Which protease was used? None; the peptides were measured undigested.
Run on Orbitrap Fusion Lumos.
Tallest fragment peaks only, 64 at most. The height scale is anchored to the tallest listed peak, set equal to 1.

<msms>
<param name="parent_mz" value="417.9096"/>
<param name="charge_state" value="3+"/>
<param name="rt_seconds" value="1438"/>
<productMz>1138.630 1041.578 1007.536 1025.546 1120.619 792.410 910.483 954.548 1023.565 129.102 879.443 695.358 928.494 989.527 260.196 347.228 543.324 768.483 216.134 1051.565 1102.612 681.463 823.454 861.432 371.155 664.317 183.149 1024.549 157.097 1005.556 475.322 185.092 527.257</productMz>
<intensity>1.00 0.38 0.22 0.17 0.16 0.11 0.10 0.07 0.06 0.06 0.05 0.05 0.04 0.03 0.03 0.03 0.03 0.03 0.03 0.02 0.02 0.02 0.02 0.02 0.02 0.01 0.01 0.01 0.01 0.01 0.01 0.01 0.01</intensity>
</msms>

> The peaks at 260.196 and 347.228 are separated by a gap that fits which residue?
They sit 87.032 apart, and that matches serine (S) (residue mass 87.032).

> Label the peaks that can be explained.
157.097	internal-PS-CO
183.149	a2
185.092	internal-PS
216.134	internal-KS
260.196	y2
347.228	y3
371.155	internal-PSAD
475.322	y4
527.257	internal-PSADR
664.317	internal-PSADRH
768.483	y6
954.548	y8
1023.565	y9-H2O
1024.549	y9-NH3
1041.578	y9
1102.612	b10-H2O
1120.619	b10
1138.630	y10

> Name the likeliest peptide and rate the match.
IPSADRHKSKL
Estimated confidence: probable, 95%
Alternative assignments: -

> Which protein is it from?
Ubiquitin-like modifier-activating enzyme 1 (UBA1, P22314), residues 875 to 885.

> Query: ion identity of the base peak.
Peak at m/z 1138.630, assigned y10: the last 10 residues (PSADRHKSKL), charge 1+.

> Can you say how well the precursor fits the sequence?
By calculation the m/z is 417.9104, which means an error of -2.0 ppm.